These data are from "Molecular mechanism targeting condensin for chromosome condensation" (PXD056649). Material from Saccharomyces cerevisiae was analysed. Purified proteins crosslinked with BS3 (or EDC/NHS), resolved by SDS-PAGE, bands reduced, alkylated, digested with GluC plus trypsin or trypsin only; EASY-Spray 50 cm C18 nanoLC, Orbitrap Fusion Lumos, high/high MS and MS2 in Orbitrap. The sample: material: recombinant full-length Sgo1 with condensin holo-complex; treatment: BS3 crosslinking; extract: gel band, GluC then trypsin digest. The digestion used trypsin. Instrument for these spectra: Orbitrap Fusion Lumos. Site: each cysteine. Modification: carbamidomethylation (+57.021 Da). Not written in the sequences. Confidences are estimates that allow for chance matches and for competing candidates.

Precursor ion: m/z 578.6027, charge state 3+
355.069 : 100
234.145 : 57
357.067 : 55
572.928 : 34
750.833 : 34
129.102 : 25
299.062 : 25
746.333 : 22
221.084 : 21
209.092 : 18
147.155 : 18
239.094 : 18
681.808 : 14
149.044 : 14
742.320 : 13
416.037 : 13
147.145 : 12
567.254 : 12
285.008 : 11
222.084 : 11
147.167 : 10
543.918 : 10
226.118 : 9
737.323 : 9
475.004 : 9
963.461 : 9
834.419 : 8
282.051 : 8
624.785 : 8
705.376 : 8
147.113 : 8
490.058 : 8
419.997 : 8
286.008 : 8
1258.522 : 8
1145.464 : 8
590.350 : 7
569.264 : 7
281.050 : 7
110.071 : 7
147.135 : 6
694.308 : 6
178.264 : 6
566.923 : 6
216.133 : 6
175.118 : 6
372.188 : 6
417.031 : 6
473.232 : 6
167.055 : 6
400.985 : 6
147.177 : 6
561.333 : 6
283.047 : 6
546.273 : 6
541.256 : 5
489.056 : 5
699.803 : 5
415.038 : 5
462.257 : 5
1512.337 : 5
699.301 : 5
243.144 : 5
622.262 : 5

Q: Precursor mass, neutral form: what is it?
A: From (m/z − 1.00728) × 3 we get 1732.786 Da.

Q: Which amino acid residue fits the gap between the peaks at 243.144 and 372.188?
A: Taking the difference yields 129.044, in agreement with glutamate (E), residue mass 129.043.

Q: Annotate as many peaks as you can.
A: 147.113 y1 | 234.145 y2 | 462.257 y4 | 590.350 y5 | 705.376 y6 | 834.419 y7 | 963.461 y8 | 624.785 y11^2 | 681.808 y12^2 | 746.333 y13^2 | 243.144 b2 | 372.188 b3 | 750.833 b13^2 | 129.102 y1-18 | 216.133 y2-18 | 473.232 y8-18^2 | 737.323 y13-18^2 | 226.118 b2-17 | 742.320 b13-17^2 | 572.928 parent-17^3

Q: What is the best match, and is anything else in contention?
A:
1. NKENNGNEEDKLDSK [99%]

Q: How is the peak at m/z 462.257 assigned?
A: mz=462.257; ion=y4; description=the last 4 residues (LDSK), charge 1+